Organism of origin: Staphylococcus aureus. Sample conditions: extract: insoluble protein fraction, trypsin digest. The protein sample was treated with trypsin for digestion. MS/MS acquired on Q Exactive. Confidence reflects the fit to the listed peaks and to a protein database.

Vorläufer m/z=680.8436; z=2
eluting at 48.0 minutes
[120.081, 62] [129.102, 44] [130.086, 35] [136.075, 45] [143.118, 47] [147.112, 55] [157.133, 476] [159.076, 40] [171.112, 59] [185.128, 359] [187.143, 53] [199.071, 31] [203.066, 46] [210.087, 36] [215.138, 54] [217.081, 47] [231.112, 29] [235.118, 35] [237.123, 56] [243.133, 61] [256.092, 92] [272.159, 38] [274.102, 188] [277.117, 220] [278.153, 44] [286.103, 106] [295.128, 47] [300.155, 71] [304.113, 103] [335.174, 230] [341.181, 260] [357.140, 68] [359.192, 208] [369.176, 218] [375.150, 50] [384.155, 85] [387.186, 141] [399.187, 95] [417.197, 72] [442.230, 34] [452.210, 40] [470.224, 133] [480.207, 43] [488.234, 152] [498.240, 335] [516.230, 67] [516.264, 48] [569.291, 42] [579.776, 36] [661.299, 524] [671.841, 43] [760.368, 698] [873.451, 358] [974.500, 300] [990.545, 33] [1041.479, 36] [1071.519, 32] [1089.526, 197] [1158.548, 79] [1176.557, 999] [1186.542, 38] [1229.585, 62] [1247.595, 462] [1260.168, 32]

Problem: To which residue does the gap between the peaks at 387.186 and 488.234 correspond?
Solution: The gap amounts to 101.048; the matching residue is threonine (T) at residue mass 101.048.

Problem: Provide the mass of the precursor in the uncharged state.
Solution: Neutral mass = 2 × (m/z − 1.00728) = 1359.673 Da.

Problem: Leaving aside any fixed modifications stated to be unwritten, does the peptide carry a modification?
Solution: No, none to report.

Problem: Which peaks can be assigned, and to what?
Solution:
147.112  y1
278.153  y2
335.174  y3
498.240  y4
661.299  y5
760.368  y6
873.451  y7
974.500  y8
1089.526  y9
1176.557  y10
1247.595  y11
185.128  b2
272.159  b3
387.186  b4
488.234  b5
129.102  y1-H2O
130.086  y1-NH3
1071.519  y9-H2O
1158.548  y10-H2O
579.776  y10-H2O^2
1229.585  y11-H2O
369.176  b4-H2O
470.224  b5-H2O
157.133  a2
359.192  a4
671.841  precursor-H2O^2
159.076  AS internal
187.143  TI-CO internal
199.071  DT-H2O internal
203.066  SD internal
215.138  TI internal
217.081  DT internal
256.092  ASD-H2O internal
274.102  ASD internal
286.103  SDT-H2O internal
304.113  SDT internal
375.150  ASDT internal
384.155  YYG internal
417.197  SDTI internal
136.075  imm. Y

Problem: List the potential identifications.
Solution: IASDTIVYYGMK, probability 0.99

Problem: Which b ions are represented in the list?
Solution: b2, b3, b4 and b5.